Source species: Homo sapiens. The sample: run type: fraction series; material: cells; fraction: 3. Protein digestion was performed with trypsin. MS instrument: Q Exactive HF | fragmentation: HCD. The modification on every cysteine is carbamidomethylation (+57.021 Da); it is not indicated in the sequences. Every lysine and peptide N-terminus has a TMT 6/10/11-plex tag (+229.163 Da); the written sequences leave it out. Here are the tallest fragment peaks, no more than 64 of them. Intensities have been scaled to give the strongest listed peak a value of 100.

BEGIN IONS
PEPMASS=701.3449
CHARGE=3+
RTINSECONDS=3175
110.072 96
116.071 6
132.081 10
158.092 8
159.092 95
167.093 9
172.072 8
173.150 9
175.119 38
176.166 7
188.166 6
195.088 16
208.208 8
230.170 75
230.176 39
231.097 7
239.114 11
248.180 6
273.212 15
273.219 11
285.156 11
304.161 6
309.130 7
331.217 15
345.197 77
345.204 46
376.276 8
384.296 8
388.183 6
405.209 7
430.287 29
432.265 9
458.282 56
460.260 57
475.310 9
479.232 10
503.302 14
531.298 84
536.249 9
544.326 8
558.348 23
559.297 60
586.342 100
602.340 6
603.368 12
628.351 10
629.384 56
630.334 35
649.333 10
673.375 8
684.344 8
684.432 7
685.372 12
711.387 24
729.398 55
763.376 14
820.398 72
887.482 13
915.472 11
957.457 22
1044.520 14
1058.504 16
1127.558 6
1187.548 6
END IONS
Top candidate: TEAPTWETHGNLMTER
Match probability: 99%
Mods: only the fixed ones
Error: +1.3 ppm
Matched intensity: 56%
From protein: Nucleoporin NUP188 (NUP188, Q5SRE5)
Position in protein: 183-198
Species: Homo sapiens
Neutral mass: 2101.013 Da
Fragment ions: 110.07 -> imm H, 158.09 -> y1-17, 159.09 -> imm W, 167.09 -> int(HG-28), 172.07 -> int(GN), 175.12 -> y1, 195.09 -> int(HG), 230.17 -> tag ion, 231.10 -> int(ET), 239.11 -> int(TH), 285.16 -> int(GNL), 304.16 -> y2, 309.13 -> int(HGN), 331.22 -> b1, 388.18 -> y3-17, 405.21 -> y3, 432.27 -> a2, 460.26 -> b2, 479.23 -> y8^2+, 503.30 -> a3, 531.30 -> b3, 536.25 -> y4, 628.35 -> b4, 649.33 -> y5, 711.39 -> b5-18, 729.40 -> b5, 763.38 -> y6, 820.40 -> y7, 887.48 -> a6, 915.47 -> b6, 957.46 -> y8, 1044.52 -> b7, 1058.50 -> y9, 1127.56 -> b8-18, 1187.55 -> y10